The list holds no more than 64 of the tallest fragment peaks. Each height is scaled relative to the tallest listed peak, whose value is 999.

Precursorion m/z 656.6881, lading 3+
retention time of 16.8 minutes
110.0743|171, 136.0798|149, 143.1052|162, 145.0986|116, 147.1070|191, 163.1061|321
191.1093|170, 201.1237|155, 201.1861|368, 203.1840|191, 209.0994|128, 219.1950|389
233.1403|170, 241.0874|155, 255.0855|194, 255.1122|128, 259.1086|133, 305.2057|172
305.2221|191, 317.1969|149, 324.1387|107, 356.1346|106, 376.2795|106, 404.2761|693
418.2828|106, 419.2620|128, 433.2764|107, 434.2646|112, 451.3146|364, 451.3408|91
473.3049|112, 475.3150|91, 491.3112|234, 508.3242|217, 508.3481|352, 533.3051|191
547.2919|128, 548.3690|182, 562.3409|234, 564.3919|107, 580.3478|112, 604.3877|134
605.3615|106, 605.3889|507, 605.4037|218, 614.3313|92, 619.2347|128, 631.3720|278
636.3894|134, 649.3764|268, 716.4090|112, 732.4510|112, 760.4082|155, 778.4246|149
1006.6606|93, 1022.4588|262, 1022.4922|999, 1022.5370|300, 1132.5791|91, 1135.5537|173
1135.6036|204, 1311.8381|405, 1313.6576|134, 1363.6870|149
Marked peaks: 376.2795 [a(1)]; 404.2761 [b(1)]; 451.3146 [y(1)]; 473.3049 [b(2)-H2O]; 491.3112 [b(2)]; 508.3481 [y(2)]; 562.3409 [b(3)]; 605.3889 [y(3)]; 631.3720 [b(4)-H2O]; 649.3764 [b(4)]; 760.4082 [b(5)-H2O]; 778.4246 [b(5)]; 1022.4922 [b(7)]; 1363.6870 [b(10)]
Candidates:
#1 (itraq8)-VSASEEDIVEPGK(itraq8), 99%
Calculated monoisotopic mass: 1967.0673 Da; Error: -12.6 ppm; Share of listed intensity explained: 36%; Bonds covered: 9 of 12; Source protein: Putative splicing factor 3A subunit (Ahy_B09g099940, A0A444XV72); Taxon: Arachis hypogaea; Measured neutral mass: 1967.042 Da

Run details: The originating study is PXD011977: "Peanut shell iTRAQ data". Species: Arachis hypogaea. The sample: run type: fraction series; material: shell; extract: high-pH reversed-phase peptide fraction; itraq channels: mixed treatment conditions. The proteins were cleaved with trypsin. Measured on TripleTOF 5600.